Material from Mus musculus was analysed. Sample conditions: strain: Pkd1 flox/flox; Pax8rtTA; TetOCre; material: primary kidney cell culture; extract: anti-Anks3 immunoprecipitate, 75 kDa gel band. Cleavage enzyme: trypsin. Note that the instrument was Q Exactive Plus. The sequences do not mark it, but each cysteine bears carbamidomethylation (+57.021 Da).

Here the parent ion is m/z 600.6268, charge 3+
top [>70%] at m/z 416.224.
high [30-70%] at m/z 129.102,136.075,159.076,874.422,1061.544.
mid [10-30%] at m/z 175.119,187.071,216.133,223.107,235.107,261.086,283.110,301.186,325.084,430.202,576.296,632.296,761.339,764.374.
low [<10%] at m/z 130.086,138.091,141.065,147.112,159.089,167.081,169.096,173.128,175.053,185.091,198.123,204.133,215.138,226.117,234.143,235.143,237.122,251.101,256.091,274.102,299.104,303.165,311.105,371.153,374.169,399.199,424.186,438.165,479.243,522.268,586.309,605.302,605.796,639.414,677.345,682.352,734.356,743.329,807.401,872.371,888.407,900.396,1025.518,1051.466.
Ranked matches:
  DASYSSKPSLSTPSSASK - 99%
Elemental formula: C75H122N20O31
Theoretical neutral mass: 1798.8585 Da
Share of listed intensity explained: 38%
Cleavages seen: 10 of 17
Protein: CD2-associated protein (Cd2ap, B2RRE8)
Protein positions: 538-555
Residues whose order the peaks leave open: D1-A2, S5-K7, P8-L10, S14-A16
Labelled peaks: 147.11 y(1) | 234.14 y(2) | 479.24 y(5) | 576.30 y(6) | 677.35 y(7) | 764.37 y(8) | 1061.54 y(11) | 682.35 y(14)^2 | 807.40 y(16)^2 | 187.07 b(2) | 274.10 b(3) | 129.10 y(1)-18 | 130.09 y(1)-17 | 216.13 y(2)-18 | 522.27 y(11)-18^2 | 256.09 b(3)-18 | 159.08 a(2) | 303.17 internal SSK | 136.08 imm(Y)